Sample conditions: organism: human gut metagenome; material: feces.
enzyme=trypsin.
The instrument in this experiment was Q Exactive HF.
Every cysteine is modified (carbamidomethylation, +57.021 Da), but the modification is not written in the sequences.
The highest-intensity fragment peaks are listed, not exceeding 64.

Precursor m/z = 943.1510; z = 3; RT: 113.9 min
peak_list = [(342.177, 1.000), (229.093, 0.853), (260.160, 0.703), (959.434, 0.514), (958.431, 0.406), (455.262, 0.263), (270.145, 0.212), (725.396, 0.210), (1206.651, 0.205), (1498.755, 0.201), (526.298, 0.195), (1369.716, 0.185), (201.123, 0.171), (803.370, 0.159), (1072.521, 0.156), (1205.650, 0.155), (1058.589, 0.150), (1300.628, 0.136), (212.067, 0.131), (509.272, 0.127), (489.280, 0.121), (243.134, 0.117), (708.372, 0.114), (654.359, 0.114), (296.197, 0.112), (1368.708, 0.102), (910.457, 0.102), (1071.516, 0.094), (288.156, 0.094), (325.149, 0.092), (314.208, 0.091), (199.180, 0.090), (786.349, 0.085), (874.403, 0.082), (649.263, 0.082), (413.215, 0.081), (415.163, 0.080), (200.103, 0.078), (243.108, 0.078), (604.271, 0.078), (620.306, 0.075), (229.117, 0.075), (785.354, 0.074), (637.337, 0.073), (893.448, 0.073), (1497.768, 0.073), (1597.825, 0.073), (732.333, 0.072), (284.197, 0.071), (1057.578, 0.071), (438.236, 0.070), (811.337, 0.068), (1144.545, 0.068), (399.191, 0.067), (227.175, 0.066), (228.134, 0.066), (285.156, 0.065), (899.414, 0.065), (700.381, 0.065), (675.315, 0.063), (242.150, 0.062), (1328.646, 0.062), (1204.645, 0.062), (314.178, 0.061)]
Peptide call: NNILAQAGQSM(+15.99)LAQANQSNQGVLSLLQ
Reliability: high
Modifications: oxidation on M11
Precursor mass error: +0.6 ppm
Explained intensity: 55%
Bonds covered: 10 of 26
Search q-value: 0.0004
Measured neutral mass: 2826.431 Da
Residues whose order the peaks leave open: G8-M11, L12-A13, Q14-Q17, S18-L25, L26-Q27
Annotated peaks: {"199.18": "internal IL-CO", "200.10": "internal AQ", "201.12": "internal LS", "212.07": "b2-NH3", "227.18": "internal IL", "228.13": "internal NI", "229.09": "b2", "242.15": "y2-H2O", "243.11": "internal NQ", "243.13": "y2-NH3", "260.16": "y2", "285.16": "internal QGV", "296.20": "internal LSL-H2O", "314.18": "a3", "314.21": "internal LSL", "325.15": "b3-NH3", "342.18": "b3", "438.24": "b4-NH3", "455.26": "b4", "509.27": "b5-NH3", "526.30": "b5", "637.34": "b6-NH3", "654.36": "b6", "708.37": "b7-NH3", "725.40": "b7", "893.45": "b9-NH3", "1058.59": "y10", "1144.55": "b11", "1328.65": "b13"}